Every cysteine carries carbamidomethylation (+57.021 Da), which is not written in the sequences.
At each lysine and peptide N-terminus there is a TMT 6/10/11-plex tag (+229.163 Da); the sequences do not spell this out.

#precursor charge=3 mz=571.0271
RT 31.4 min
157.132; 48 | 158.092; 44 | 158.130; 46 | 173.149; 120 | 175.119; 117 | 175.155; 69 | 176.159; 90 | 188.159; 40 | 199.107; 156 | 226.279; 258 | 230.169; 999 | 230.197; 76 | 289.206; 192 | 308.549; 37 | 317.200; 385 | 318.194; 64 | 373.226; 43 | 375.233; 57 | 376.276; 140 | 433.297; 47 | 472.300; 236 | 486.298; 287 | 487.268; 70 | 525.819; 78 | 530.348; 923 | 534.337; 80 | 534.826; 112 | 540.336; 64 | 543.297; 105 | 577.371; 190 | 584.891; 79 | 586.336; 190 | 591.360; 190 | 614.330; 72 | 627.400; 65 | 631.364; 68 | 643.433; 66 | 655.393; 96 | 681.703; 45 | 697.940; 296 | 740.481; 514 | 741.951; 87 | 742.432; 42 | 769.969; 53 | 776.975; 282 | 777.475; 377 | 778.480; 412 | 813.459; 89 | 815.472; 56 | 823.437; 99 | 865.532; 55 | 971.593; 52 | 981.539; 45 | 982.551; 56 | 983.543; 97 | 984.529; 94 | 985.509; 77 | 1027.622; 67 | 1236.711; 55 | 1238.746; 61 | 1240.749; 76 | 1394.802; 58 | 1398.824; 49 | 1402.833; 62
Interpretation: SPEAKPLPGK, near certain
PTMs: only the fixed ones
Calculated mass: 1710.0648 Da
Bonds covered: 8 of 9
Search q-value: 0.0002
Organism: Homo sapiens
Neutral mass: 1710.059 Da
Residues whose order the peaks leave open: P2-E3
Identified fragments: 230.169 is tag ion; 289.206 is a1; 317.200 is b1; 376.276 is y1; 433.297 is y2; 486.298 is b5 2+; 525.819 is b6-H2O 2+; 530.348 is y3; 534.826 is b6 2+; 543.297 is b3; 584.891 is y7 2+; 586.336 is a4; 591.360 is b7 2+; 614.330 is b4; 643.433 is y4; 655.393 is internal PEAK; 697.940 is y9 2+; 740.481 is y5; 865.532 is internal PEAKPL; 971.593 is b5

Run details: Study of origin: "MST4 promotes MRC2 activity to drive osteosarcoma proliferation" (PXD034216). The sample was sourced from Homo sapiens. Conditions of this sample: strain: SaOS-2; material: osteosarcoma cells; tmt mix: MST4 overexpression and empty vector control, three replicates each. The digestion used trypsin. Spectra were acquired by HCD fragmentation; the instrument was Orbitrap Fusion.